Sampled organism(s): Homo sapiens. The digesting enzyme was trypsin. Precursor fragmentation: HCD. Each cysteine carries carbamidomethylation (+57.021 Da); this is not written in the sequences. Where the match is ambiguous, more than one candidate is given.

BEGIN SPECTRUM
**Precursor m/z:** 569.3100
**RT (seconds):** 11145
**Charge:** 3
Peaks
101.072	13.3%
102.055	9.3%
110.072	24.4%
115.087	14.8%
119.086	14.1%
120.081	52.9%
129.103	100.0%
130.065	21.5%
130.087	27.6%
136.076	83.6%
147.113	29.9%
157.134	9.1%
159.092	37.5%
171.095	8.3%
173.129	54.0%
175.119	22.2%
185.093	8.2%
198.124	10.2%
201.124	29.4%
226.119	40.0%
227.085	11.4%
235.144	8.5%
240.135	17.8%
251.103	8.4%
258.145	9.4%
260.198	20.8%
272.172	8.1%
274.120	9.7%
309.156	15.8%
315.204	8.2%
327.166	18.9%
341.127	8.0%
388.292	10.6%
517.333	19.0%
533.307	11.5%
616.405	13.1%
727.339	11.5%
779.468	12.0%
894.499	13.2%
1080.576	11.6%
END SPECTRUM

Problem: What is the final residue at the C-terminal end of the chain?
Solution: Residue: lysine (K).

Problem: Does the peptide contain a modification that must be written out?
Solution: The answer is no.

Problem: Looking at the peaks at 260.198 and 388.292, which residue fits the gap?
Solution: The step is 128.094; lysine (K) has residue mass 128.095 and matches it.

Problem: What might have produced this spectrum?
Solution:
#1 ISPQTVWDYVEKIK (99%)

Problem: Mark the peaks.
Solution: {"147.113": "y1", "260.198": "y2", "388.292": "y3", "517.333": "y4", "616.405": "y5", "779.468": "y6", "894.499": "y7", "1080.576": "y8", "201.124": "b2", "129.103": "y1-18", "130.087": "y1-17", "173.129": "a2", "185.093": "internal SP", "198.124": "internal PQ-28", "226.119": "internal PQ", "240.135": "internal EK-18", "258.145": "internal EK", "309.156": "internal PQT-18", "327.166": "internal PQT", "727.339": "internal PQTVWD", "101.072": "imm Q", "102.055": "imm E", "136.076": "imm Y", "159.092": "imm W"}

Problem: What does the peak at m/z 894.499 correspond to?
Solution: The identity of the m/z 894.499 peak is y7: the last 7 residues (DYVEKIK), charge 1+.